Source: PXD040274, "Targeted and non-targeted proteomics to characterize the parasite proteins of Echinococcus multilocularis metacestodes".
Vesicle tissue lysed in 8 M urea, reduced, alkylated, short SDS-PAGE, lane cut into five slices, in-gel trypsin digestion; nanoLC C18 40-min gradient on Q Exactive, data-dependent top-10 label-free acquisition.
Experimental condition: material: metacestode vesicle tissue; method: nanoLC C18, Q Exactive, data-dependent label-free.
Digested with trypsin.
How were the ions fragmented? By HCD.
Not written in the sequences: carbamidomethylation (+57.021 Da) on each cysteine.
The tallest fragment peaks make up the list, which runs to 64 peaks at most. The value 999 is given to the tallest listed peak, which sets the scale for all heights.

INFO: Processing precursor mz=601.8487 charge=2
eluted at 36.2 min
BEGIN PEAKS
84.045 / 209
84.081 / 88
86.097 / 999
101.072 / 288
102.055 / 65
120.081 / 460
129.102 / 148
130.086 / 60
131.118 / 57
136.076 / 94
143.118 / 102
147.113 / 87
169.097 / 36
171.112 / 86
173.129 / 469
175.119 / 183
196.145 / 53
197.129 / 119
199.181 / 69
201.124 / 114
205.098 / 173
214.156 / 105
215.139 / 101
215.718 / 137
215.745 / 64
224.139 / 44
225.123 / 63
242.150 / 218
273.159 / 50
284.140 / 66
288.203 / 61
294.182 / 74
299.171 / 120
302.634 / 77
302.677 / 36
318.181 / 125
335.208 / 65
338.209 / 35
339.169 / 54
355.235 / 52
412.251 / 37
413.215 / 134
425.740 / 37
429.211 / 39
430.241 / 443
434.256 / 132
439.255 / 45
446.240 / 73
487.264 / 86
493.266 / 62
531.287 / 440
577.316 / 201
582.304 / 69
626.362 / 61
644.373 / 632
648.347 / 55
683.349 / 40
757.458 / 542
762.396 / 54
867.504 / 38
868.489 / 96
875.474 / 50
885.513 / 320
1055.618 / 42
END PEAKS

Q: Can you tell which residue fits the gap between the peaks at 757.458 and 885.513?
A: Gap of 128.055 observed, consistent with residue mass 128.059 for glutamine (Q).

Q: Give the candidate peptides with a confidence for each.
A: FGIQLLTPASR - secure

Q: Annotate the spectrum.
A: {"84.045": "imm Q-NH3", "86.097": "imm L/I", "101.072": "imm Q", "120.081": "imm F", "143.118": "int(GI-CO)", "169.097": "int(PA)", "171.112": "int(GI)", "175.119": "y1", "197.129": "int(LT-H2O)", "205.098": "b2", "214.156": "int(IQ-CO)", "215.139": "int(LT)", "242.150": "int(IQ)", "299.171": "int(GIQ)", "318.181": "b3", "355.235": "int(IQL)", "413.215": "y4-NH3", "429.211": "b4-NH3", "430.241": "y4", "434.256": "y8-H2O 2+", "446.240": "b4", "531.287": "y5", "626.362": "y6-H2O", "644.373": "y6", "757.458": "y7", "867.504": "y8-H2O", "868.489": "y8-NH3", "885.513": "y8", "1055.618": "y10"}

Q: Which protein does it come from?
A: RuvB-like helicase (EmuJ_000851100, A0A068YF01), residues 405 to 415.

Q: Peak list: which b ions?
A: b2, b3 and b4.

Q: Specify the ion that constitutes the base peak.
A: The annotation at m/z 86.097 is imm L/I, which stands for the immonium ion of leucine or isoleucine.

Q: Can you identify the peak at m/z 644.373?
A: The peak at m/z 644.373 is y6: the last 6 residues (LTPASR), charge 1+.